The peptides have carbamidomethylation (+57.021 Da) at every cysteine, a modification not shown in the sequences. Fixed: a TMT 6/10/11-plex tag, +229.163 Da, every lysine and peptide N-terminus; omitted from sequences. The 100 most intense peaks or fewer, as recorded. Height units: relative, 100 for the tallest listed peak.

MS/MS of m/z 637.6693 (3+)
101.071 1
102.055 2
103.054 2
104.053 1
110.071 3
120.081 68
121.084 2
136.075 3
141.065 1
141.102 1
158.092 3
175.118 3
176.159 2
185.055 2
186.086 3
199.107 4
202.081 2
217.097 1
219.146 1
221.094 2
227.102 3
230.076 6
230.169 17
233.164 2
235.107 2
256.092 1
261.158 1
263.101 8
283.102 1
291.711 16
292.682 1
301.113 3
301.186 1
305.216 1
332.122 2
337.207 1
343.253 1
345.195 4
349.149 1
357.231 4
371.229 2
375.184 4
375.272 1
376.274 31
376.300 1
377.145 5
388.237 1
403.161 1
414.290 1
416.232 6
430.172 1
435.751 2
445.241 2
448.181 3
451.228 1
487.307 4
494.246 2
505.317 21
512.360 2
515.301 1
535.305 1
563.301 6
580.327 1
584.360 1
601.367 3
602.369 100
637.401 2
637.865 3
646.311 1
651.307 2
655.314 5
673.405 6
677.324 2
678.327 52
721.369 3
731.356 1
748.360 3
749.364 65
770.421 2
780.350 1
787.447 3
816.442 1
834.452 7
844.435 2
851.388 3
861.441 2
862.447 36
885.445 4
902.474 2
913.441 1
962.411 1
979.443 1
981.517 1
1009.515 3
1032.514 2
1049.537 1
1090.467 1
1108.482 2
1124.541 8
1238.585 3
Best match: DAFDALFDNAPEK
Certainty: 0.99
Mods: only the fixed ones | Chemical formula: C81[13C]8H133N17[15N]2O27 | Calculated mass: 1909.9827 Da | Cleavages seen: 12 of 12 | From protein: Calponin-homology (CH) domain-containing protein (NEMVEDRAFT_v1g207272, A7S5V6) | Protein positions: 192-204 | Order not fixed by the main ion series: none
Peak identities:
376.274: y1
505.317: y2
602.369: y3
673.405: y4
337.207: y4++
787.447: y5
902.474: y6
1049.537: y7
345.195: b1
416.232: b2
563.301: b3
678.327: b4
749.364: b5
862.447: b6
1009.515: b7
1124.541: b8
1238.585: b9
487.307: y2-H2O
584.360: y3-H2O
292.682: y3-H2O++
770.421: y5-NH3
885.445: y6-NH3
1032.514: y7-NH3
731.356: b5-H2O
844.435: b6-H2O
388.237: a2
535.305: a3
721.369: a5
834.452: a6
981.517: a7
158.092: internal NA-CO
186.086: internal NA
199.107: internal PE-CO
202.081: internal DN-CO
227.102: internal PE
230.076: internal DN
233.164: internal LF-CO
235.107: internal FD-CO
261.158: internal LF
263.101: internal FD
301.113: internal DNA
377.145: internal FDN
448.181: internal FDNA
102.055: immonium E
120.081: immonium F
230.169: tag ion
121.084: immonium F isotope

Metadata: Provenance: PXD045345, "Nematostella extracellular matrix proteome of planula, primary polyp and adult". The biological material was derived from Nematostella vectensis. Recorded for this sample: material: decellularized mesoglea (extracellular matrix). The protease here was trypsin. MS used: Q Exactive.